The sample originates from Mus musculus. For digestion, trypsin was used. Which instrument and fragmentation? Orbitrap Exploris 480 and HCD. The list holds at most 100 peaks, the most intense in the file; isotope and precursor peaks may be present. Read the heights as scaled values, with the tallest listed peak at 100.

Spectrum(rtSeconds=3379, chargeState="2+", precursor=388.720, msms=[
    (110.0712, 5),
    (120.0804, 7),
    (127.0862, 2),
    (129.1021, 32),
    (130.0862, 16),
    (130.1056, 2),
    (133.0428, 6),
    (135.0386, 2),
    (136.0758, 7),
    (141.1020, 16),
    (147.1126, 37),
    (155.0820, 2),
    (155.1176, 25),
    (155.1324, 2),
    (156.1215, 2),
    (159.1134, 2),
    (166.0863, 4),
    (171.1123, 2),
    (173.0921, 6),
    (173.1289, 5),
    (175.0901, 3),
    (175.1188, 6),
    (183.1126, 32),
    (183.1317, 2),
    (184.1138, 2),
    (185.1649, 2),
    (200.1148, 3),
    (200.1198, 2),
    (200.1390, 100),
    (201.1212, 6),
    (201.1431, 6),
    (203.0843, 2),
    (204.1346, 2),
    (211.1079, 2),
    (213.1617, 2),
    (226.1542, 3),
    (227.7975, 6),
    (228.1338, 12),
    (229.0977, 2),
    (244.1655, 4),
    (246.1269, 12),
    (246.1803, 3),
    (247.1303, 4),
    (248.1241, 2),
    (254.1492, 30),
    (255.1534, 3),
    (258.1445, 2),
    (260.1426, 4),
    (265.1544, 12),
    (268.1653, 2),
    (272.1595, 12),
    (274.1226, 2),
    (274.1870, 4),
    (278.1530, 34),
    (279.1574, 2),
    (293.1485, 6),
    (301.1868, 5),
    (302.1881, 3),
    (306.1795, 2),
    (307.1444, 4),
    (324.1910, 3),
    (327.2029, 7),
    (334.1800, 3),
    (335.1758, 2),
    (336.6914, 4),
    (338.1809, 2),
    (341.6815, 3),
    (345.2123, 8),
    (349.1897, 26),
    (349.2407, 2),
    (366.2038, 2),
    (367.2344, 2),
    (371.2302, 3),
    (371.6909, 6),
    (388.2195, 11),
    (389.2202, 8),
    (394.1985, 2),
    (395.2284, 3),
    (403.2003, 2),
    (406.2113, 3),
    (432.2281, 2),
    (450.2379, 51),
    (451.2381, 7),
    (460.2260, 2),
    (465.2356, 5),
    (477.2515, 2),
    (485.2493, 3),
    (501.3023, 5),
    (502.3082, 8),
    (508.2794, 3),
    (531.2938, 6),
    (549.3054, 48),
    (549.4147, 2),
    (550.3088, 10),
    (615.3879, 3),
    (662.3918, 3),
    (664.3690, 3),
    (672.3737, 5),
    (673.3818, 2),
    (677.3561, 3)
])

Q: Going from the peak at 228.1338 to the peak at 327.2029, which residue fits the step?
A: The difference is 99.0691, which corresponds to valine (V), residue mass 99.0684.

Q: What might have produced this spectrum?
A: {"NIVTAMK": "99%"}

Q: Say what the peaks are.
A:
  129.10 y_1-H2O
  130.09 y_1-NH3
  130.11 y_1-H2O iso1
  147.11 y_1
  155.08 internal-TA-H2O
  173.09 internal-TA
  173.13 internal-VT-CO
  175.09 internal-AM-CO
  183.11 internal-VT-H2O
  184.11 internal-VT-H2O iso1
  185.16 internal-IV-CO
  200.14 a_2
  201.12 internal-VT
  201.14 a_2 iso1
  203.08 internal-AM
  211.11 b_2-NH3
  213.16 internal-IV
  228.13 b_2
  254.15 internal-VTA-H2O
  255.15 internal-VTA-H2O iso1
  260.14 y_2-H2O
  272.16 internal-VTA
  278.15 y_2
  279.16 y_2 iso1
  327.20 b_3
  349.19 y_3
  403.20 internal-VTAM
  432.23 y_4-H2O
  450.24 y_4
  451.24 y_4 iso1
  531.29 y_5-H2O
  549.31 y_5
  550.31 y_5 iso1
  662.39 y_6

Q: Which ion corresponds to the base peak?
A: The annotation at m/z 200.1390 is a_2, which stands for the first 2 residues (NI), charge 1+, minus CO.

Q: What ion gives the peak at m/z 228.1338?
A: m/z 228.1338, ion b_2, the first 2 residues (NI), charge 1+.